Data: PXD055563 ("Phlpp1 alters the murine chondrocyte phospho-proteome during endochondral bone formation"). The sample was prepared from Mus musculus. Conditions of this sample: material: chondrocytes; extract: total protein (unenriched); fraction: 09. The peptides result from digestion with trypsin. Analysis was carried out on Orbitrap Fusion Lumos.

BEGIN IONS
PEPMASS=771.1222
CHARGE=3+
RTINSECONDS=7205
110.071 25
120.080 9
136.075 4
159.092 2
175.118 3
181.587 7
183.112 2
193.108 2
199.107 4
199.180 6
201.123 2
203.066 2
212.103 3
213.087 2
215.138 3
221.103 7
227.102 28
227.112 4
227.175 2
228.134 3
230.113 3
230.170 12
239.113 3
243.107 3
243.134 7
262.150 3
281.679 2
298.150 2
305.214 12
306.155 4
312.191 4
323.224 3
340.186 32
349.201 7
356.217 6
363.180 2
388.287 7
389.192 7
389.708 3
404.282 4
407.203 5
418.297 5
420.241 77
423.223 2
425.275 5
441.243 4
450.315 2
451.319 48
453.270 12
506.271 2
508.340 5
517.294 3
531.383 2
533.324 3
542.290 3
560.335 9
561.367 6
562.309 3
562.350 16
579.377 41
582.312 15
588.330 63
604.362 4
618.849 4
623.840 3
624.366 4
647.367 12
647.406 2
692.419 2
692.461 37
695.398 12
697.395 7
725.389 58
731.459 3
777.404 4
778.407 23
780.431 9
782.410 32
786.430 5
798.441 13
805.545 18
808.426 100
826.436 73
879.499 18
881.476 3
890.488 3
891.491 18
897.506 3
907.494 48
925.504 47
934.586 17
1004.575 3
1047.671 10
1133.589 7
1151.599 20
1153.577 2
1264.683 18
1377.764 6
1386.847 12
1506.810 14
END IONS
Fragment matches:
* 451.32 = y1 +K[+304.2071]
* 579.38 = y2 +Q
* 692.46 = y3 +L
* 805.55 = y4 +L
* 934.59 = y5 +E
* 1047.67 = y6 +I
* 1386.85 = y9 +PEL
* 420.24 = b1 +[+304.2071]-D
* 517.29 = b2 +P
* 588.33 = b3 +A
* 725.39 = b4 +H
* 826.44 = b5 +T
* 925.50 = b6 +V
* 1151.60 = b8 +PE
* 1264.68 = b9 +L
* 1377.76 = b10 +I
* 1506.81 = b11 +E
* 561.37 = y2-H2O
* 562.35 = y2-NH3
* 281.68 = y2-NH3^2+
* 808.43 = b5-H2O
* 907.49 = b6-H2O
* 1133.59 = b8-H2O
* 623.84 = b9-H2O^2+
* 560.34 = a3
* 697.40 = a4
* 798.44 = a5
* 897.51 = a6
* 183.11 = int. TV-H2O
* 199.11 = int. PE-CO
* 199.18 = int. LI-CO
* 201.12 = int. TV
* 215.14 = int. EL-CO
* 221.10 = int. HT-H2O
* 227.10 = int. PE
* 227.18 = int. LI
* 239.11 = int. HT
* 243.13 = int. EL
* 306.16 = int. PAH
* 340.19 = int. PEL
* 356.22 = int. ELI
* 407.20 = int. PAHT
* 453.27 = int. PELI
* 506.27 = int. PAHTV
* 582.31 = int. PELIE
* 695.40 = int. PELIEL
* 110.07 = H immonium
* 305.21 = cleaved tag
Possible peptides:
* [+304.2071]-DPAHTVPELIELLQK[+304.2071]: 99%
Modifications: a TMTpro tag on the N-terminus and a TMTpro tag on K15 | Elemental formula: C93[13C]14H177N21[15N]4O30 | Calculated monoisotopic mass: 2310.3444 Da | Mass error: +0.1 ppm | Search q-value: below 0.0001 | Residues the ladder does not order: P7-E8